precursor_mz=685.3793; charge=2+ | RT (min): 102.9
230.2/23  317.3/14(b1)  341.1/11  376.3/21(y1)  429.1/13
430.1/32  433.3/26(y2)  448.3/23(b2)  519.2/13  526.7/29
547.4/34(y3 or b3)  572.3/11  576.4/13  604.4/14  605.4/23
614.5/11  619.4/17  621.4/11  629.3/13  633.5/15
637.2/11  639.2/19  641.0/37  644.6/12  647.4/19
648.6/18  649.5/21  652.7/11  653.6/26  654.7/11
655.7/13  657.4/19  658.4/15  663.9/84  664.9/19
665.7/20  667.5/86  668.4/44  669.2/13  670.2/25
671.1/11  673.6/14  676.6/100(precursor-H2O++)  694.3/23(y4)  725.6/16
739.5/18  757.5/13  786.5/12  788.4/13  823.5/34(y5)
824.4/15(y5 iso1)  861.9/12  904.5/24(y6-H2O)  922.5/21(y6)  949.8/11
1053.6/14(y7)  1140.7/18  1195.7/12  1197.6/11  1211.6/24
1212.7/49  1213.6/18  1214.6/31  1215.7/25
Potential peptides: {"(+229.16)-SMVEFNGK(+229.16)": 0.99}
Elemental formula: C55[13C]8H102N12[15N]2O17S; Species: Mus musculus; Observed mass: 1368.744 Da; Peptide ends: one end was not made by the enzyme

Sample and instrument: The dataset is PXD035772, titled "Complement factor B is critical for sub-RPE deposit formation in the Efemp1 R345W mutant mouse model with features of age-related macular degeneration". Source species: Mus musculus. Protease used: trypsin. Acquired on Orbitrap Fusion Lumos with CID. Fragment m/z values are accurate only to about 0.5.